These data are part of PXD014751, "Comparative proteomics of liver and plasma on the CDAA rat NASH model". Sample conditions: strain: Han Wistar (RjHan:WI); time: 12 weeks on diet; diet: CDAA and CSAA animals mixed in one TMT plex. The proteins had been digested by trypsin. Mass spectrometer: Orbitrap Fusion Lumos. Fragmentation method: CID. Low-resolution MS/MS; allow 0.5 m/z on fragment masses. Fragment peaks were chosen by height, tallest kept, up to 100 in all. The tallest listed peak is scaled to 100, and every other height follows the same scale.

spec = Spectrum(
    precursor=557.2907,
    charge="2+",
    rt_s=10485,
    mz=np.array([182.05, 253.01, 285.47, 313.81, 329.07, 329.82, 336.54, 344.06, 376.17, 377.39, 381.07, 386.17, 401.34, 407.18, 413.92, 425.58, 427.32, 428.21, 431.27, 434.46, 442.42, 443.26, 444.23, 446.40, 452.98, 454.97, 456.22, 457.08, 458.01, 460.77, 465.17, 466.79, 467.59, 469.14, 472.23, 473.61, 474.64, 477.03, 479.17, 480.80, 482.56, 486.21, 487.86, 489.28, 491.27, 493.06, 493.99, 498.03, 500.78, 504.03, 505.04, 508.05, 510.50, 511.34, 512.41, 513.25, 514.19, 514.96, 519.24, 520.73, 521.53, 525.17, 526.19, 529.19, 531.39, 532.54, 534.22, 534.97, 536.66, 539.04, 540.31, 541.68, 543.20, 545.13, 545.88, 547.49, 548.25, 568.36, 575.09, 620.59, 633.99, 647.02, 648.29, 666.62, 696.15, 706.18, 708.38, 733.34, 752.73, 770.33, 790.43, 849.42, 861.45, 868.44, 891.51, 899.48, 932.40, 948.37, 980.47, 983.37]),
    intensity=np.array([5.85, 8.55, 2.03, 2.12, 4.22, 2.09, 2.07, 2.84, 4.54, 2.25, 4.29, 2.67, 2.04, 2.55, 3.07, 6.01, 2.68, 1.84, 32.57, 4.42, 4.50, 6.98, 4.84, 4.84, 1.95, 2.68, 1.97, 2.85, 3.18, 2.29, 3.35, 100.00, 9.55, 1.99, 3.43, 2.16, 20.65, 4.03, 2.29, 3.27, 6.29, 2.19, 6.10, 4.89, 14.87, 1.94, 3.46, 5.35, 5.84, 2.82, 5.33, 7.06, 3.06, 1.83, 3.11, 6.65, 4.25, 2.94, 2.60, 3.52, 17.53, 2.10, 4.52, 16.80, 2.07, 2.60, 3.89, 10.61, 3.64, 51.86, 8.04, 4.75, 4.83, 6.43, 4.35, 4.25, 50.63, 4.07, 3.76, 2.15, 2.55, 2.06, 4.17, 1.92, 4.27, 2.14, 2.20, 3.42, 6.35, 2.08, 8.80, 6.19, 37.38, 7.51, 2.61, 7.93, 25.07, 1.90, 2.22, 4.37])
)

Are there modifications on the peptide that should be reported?
Yes, report a TMT 6/10/11-plex tag on the N-terminus.

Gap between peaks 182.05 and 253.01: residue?
gap=70.96; residue=alanine (A); residue mass=71.04

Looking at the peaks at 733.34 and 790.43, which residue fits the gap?
The gap comes to 57.09. The residue that fits is glycine (G), residue mass 57.02.

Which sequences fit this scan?
(+229.16)-FQDLGAAY
Match confidence: high
Alternatives: none

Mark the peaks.
182.05: y1, 253.01: y2, 381.07: y4, 733.34: b4, 790.43: b5, 861.45: b6, 932.40: b7, 548.25: precursor-18(2+)